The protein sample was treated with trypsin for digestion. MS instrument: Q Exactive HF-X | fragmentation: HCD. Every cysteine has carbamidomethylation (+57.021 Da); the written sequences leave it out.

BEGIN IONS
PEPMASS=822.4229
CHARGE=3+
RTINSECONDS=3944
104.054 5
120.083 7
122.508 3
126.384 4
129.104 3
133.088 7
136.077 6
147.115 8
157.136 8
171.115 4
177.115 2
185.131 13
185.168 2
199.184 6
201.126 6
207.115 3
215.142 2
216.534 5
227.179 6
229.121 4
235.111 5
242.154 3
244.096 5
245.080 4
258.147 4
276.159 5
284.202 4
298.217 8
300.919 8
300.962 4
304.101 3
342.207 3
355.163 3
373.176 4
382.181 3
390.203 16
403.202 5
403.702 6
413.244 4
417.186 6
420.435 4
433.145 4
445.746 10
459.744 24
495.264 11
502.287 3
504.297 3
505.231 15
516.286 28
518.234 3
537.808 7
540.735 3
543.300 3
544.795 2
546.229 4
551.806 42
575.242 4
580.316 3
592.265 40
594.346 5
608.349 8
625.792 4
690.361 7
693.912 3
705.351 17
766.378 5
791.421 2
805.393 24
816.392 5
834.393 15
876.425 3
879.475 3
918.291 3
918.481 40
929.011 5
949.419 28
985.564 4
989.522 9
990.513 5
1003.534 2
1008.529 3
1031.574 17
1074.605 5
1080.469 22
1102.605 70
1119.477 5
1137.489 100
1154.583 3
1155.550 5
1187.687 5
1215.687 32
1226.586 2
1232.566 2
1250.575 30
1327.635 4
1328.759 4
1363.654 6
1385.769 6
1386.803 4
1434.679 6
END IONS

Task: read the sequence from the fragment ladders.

The neutral mass of the precursor (m/z 822.4229, 3+) is 2464.247 Da.

For the y series, read from the C-terminus and start from water plus a proton (19.018):
y1 147.115: +128.097 = K
y2 276.159: +129.044 = E
y3 390.203: +114.044 = N
y4 505.231: +115.028 = D
y5 592.265: +87.034 = S
y6 705.351: +113.086 = L/I
y7 834.393: +129.042 = E
y8 949.419: +115.026 = D
y9 1080.469: +131.050 = M
y10 1137.489: +57.020 = G
y11 1250.575: +113.086 = L/I
y12 1363.654: +113.079 = L/I
From the last y ion to the whole peptide (MH+): 1101.60 = residues left unassigned

b ions, from the N-terminus, starting at a proton (1.007):
b 690.361: +689.354 = residues left unassigned
b 805.393: +115.032 = D
b 918.481: +113.088 = L/I
b 1031.574: +113.093 = L/I
b 1102.605: +71.031 = A
b 1215.687: +113.082 = L/I
b 1328.759: +113.072 = L/I

These steps get as far as [689.354 Da]DLLALLGMDELSDNEK, leaving the gaps open. I and L are not distinguished.

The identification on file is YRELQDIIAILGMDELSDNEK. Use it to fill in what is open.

- YRELQ: calculated 689.350, observed 689.354
Calculated mass 2464.216 Da; observed 2464.247 Da.

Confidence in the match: 99%
Matched peaks: Imm-M (104.05); y1-H2O (129.10); Imm-Y (136.08); y1 (147.12); internal-IA-CO (157.14); internal-LG (171.12); internal-IA (185.13); internal-II-CO (199.18); internal-LS (201.13); internal-II (227.18); internal-DI (229.12); internal-LQ (242.15); internal-QD (244.10); internal-DE (245.08); y2-H2O (258.15); y2 (276.16); internal-ILG (284.20); internal-IIA (298.22); internal-GMD (304.10); internal-DII (342.21); y3-NH3 (373.18); y3 (390.20); b6 2+ (403.20); internal-DIIA (413.24); internal-LGMD (417.19); internal-GMDE (433.15); b7 2+ (459.74); y4 (505.23); b8 2+ (516.29); y9 2+ (540.74); b9 2+ (551.81); y5-NH3 (575.24); y5 (592.27); b10 2+ (608.35); y11 2+ (625.79); b5 (690.36); y6 (705.35); b6 (805.39); y7-H2O (816.39); y7 (834.39); b7 (918.48); y8 (949.42); b8 (1031.57); a9 (1074.61); y9 (1080.47); b9 (1102.61); y10-H2O (1119.48); y10 (1137.49); a10 (1187.69); b10 (1215.69); y11-H2O (1232.57); y11 (1250.58); b11 (1328.76); y12 (1363.65)